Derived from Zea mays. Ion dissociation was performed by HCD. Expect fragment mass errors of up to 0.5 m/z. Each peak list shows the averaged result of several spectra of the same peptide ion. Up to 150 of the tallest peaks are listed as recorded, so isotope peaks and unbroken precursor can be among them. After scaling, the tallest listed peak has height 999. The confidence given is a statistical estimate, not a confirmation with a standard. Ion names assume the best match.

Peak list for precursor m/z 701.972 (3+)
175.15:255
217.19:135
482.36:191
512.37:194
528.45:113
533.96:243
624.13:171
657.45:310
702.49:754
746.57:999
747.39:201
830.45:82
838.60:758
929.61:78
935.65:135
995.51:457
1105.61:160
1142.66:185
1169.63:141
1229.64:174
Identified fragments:
  175.15 y_1
  995.51 y_8
  1142.66 y_9
  1229.64 y_10
  746.57 y_12²⁺
  838.60 y_14²⁺
  217.19 b_2
  624.13 b_11²⁺
  935.65 y_16-H2O²⁺
Suggested sequence: ESPDALDFSFHSDEHSQR (90%)
PTMs: none | Chemical formula: C89H126N26O34 | Intensity explained: 57% | Backbone bonds with an ion: 8 of 17 | Stretches of unproven order: E1-S2, P3-D4, A5-L6, D7-F8, S12-Q17